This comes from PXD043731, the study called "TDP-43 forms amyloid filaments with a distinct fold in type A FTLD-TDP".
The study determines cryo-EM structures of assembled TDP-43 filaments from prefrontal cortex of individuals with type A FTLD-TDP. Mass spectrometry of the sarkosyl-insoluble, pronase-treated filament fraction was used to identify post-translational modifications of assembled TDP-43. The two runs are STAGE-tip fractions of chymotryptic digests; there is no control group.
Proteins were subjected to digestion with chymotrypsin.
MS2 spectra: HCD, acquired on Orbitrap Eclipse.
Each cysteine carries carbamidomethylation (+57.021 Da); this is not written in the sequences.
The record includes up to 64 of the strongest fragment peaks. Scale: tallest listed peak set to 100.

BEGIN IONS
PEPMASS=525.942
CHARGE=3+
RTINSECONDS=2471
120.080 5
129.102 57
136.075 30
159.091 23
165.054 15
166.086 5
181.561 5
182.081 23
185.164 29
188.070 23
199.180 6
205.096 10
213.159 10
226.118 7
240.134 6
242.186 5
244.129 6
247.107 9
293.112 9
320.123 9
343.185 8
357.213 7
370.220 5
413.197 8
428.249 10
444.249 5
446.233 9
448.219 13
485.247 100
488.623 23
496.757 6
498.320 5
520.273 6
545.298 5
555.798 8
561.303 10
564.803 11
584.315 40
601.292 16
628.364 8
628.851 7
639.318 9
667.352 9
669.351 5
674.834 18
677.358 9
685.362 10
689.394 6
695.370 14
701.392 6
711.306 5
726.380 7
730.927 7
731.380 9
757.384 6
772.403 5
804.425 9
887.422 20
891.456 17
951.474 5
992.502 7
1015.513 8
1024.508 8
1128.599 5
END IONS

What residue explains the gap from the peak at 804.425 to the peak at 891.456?
The gap amounts to 87.031; the matching residue is serine (S) at residue mass 87.032.

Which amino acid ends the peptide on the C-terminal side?
W (tryptophan).

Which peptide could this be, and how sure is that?
RVGGDVTSDKLKDW
Probability: 99%

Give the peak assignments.
205.096 = y1 +W, 320.123 = y2 +D, 448.219 = y3 +K, 561.303 = y4 +L, 689.394 = y5 +K, 804.425 = y6 +D, 891.456 = y7 +S, 446.233 = y7++, 992.502 = y8 +T, 496.757 = y8++, 370.220 = b4, 485.247 = b5 +D, 584.315 = b6 +V, 685.362 = b7 +T, 343.185 = b7++, 887.422 = b9 +SD, 1015.513 = b10 +K, 1128.599 = b11 +L, 564.803 = b11++, 628.851 = b12++ +K, 120.080 = b2-NH3++, 667.352 = b7-H2O, 555.798 = b11-H2O++, 677.358 = b13-H2O++, 242.186 = internal-KL, 244.129 = internal-DK, 357.213 = internal-DKL, 444.249 = internal-SDKL, 159.091 = imm(W)